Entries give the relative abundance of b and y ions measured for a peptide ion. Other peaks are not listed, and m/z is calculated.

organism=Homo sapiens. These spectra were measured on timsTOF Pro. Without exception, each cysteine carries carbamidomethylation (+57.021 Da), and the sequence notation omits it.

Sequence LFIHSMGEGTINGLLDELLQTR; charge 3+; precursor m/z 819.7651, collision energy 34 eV
#1 276.167 → 82 y2+
#2 404.225 → 74 y3+
#3 517.309 → 91 y4+
#4 630.393 → 100 y5+
#5 679.332 → 66 b13++
#6 735.874 → 54 b14++
#7 759.436 → 55 y6+
#8 874.463 → 46 y7+
#9 914.451 → 83 b17++
#10 915.439 → 9 b8+
#11 972.461 → 39 b9+
#12 987.547 → 86 y8+
#13 1073.508 → 71 b10+
#14 1100.631 → 24 y9+
#15 1157.652 → 28 y10+
#16 1186.593 → 36 b11+
#17 1357.657 → 18 b13+
#18 1470.741 → 55 b14+

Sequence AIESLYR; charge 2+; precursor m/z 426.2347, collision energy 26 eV
#1 314.171 → 44 b3+
#2 338.182 → 72 y2+
#3 514.287 → 28 b5+
#4 538.298 → 100 y4+
#5 667.341 → 97 y5+
#6 780.425 → 37 y6+

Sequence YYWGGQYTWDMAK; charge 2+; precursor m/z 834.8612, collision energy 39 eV
#1 327.134 → 41 b2+
#2 464.217 → 30 y4+
#3 513.213 → 45 b3+
#4 570.235 → 33 b4+
#5 650.297 → 39 y5+
#6 751.344 → 33 y6+
#7 914.408 → 29 y7+
#8 918.378 → 32 b7+
#9 1042.466 → 27 y8+
#10 1099.488 → 55 y9+
#11 1156.509 → 100 y10+
#12 1342.589 → 42 y11+

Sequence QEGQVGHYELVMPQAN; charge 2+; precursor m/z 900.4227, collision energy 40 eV
#1 315.130 → 75 b3+
#2 429.209 → 78 y4+
#3 560.250 → 57 y5+
#4 899.401 → 98 b8+
#5 901.445 → 91 y8+
#6 1201.567 → 100 y10+
#7 1371.636 → 50 b12+

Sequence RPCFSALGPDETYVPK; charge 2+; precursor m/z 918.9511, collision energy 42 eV
#1 244.166 → 97 y2+
#2 343.234 → 66 y3+
#3 414.192 → 70 b3+
#4 736.388 → 53 y6+
#5 832.413 → 56 b7+
#6 889.435 → 92 b8+
#7 1423.710 → 8 y13+
#8 1494.668 → 100 b13+
#9 1593.737 → 60 b14+

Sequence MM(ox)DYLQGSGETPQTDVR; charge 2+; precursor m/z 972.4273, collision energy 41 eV
#1 394.110 → 94 b3+
#2 557.173 → 21 b4+
#3 618.321 → 53 y5+
#4 670.258 → 100 b5+
#5 715.373 → 87 y6+
#6 798.316 → 88 b6+
#7 816.421 → 50 y7+
#8 855.338 → 50 b7+
#9 942.370 → 88 b8+
#10 999.391 → 67 b9+
#11 1002.485 → 55 y9+
#12 1089.517 → 50 y10+
#13 1128.434 → 47 b10+
#14 1146.539 → 60 y11+
#15 1229.481 → 61 b11+
#16 1274.597 → 73 y12+
#17 1387.681 → 77 y13+